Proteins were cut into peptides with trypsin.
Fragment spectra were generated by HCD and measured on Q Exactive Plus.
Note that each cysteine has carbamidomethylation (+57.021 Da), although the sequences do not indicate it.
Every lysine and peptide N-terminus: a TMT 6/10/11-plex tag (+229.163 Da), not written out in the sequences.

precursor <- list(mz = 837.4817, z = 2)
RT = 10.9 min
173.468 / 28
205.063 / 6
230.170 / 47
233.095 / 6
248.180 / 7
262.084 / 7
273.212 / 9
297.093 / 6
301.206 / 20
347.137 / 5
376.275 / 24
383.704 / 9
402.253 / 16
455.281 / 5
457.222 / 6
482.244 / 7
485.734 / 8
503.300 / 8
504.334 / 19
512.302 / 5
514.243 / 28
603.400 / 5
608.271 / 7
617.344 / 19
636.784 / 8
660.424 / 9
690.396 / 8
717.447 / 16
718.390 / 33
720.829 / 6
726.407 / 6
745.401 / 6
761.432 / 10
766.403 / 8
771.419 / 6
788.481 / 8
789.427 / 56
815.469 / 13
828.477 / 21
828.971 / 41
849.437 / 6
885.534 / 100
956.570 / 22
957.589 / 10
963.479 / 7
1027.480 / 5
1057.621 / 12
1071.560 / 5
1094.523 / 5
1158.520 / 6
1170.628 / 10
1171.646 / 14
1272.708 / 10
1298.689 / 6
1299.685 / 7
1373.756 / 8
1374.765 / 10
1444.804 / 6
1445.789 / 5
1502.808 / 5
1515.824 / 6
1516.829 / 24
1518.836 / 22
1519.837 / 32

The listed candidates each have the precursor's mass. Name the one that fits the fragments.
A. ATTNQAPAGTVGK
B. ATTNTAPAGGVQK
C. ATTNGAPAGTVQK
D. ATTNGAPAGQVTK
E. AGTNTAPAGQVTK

ATTNTAPAGGVQK, listed as B.

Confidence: 99%
Fragment assignments: y7+ 885.534, b6+ 789.427, cleaved tag 230.170, parent-NH3++ 828.971, b5+ 718.390, y1+ 376.275, y8+ 956.570, parent-H2O++ 828.477, b1+ 301.206, b4+ 617.344, y2+ 504.334, b2+ 402.253, y5+ 717.447, y9+ 1057.621, a6+ 761.432, b11+ 1170.628, y11+ 1272.708, y12+ isotope 1374.765, a1+ 273.212, y4+ 660.424, a5+ 690.396, y12+ 1373.756, y6+ 788.481, b3+ 503.300, b12+ isotope 1299.685, b12+ 1298.689, b6-H2O+ 771.419, y3+ 603.400, b10+ 1071.560